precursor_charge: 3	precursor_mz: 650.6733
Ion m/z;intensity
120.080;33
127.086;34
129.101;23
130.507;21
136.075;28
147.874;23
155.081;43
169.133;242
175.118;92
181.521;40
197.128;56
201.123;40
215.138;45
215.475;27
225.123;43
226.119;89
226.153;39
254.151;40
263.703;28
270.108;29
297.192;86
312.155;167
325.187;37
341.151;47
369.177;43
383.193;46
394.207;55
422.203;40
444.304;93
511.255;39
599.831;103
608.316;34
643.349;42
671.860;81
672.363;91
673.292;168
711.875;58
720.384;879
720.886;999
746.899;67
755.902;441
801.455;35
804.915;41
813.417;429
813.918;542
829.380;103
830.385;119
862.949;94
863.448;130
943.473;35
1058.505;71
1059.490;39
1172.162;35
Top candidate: AGPVDAPGSPGVETVGDLRR
Conf.: highly likely
Runners-up: nothing close
Modifications: none
Molecular formula: C82H136N26O29
Intensity explained: 82%
Bonds covered: 9 of 19
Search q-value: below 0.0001
Protein's organism: Toxoplasma gondii
Residues whose order the peaks leave open: A1-P3, P10-D17, L18-R19
Fragment matches: y14++ isotope = 720.886, y14++ = 720.384, y16++ isotope = 813.918, y15++ = 755.902, y16++ = 813.417, PV-CO internal = 169.133, PVD internal = 312.155, y17++ isotope = 863.448, y11++ = 599.831, y17++ = 862.949, y3 = 444.304, y1 = 175.118, y13++ isotope = 672.363, b3 = 226.119, a4 = 297.192, y13++ = 671.860, y15-H2O++ = 746.899, y14-NH3++ = 711.875, PV internal = 197.128, PVDA internal = 383.193, GPVD internal = 369.177, GP internal = 155.081, y12++ = 643.349, b5-H2O = 422.203, TV internal = 201.123, GPV internal = 254.151, b6 = 511.255, b4 = 325.187, GP-CO internal = 127.086

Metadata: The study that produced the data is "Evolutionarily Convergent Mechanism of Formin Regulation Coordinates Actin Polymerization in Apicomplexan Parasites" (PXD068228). Source organism: Toxoplasma gondii ME49. Digestion of the proteins employed trypsin. Note that the instrument was Orbitrap Eclipse.